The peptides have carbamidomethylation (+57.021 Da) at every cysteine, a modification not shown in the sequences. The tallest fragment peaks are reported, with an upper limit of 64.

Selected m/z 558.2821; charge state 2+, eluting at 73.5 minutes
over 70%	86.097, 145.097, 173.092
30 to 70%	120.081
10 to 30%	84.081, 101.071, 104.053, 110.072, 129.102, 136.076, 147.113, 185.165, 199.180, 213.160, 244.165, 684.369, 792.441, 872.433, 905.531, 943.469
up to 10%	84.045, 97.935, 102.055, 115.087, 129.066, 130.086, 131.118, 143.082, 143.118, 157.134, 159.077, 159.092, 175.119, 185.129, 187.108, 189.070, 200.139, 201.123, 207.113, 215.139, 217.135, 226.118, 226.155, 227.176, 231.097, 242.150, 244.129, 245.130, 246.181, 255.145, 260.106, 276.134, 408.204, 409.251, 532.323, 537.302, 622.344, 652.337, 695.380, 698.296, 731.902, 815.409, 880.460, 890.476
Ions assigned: y1 at 147.113 | y2 at 246.181 | y3 at 409.251 | y4 at 537.302 | y5 at 684.369 | y6 at 815.409 | y6++ at 408.204 | y7 at 872.433 | y8 at 943.469 | b2 at 173.092 | b3 at 244.129 | y1-H2O at 129.102 | y1-NH3 at 130.086 | b3-H2O at 226.118 | a2 at 145.097 | int(AA-CO) at 115.087 | int(AG) at 129.066 | int(AA) at 143.082 | int(GM) at 189.070 | int(AGM) at 260.106 | int(FQ) at 276.134 | Imm-Q-NH3 at 84.045 | Imm-K-NH3 at 84.081 | Imm-Q at 101.071 | Imm-M at 104.053 | Imm-F at 120.081 | Imm-Y at 136.076
Peptide matches:
1) TAAGMFQYVK: 99%
Calculated mass: 1114.5481 Da | Precursor mass error: +1.4 ppm | Bonds covered: 8 of 9 | Protein: BRO1 domain-containing protein (NEMVEDRAFT_v1g183877, A7RZU6) | Position in protein: 149-158 | Measured neutral mass: 1114.550 Da | Residues whose order the peaks leave open: T1-A2

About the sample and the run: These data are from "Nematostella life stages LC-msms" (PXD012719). The sample material stems from Nematostella vectensis. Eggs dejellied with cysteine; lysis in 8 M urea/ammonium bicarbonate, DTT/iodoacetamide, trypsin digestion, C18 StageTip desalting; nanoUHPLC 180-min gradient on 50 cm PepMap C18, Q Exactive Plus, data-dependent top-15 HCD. Peptides were generated by digestion with trypsin. The data were collected using HCD fragmentation.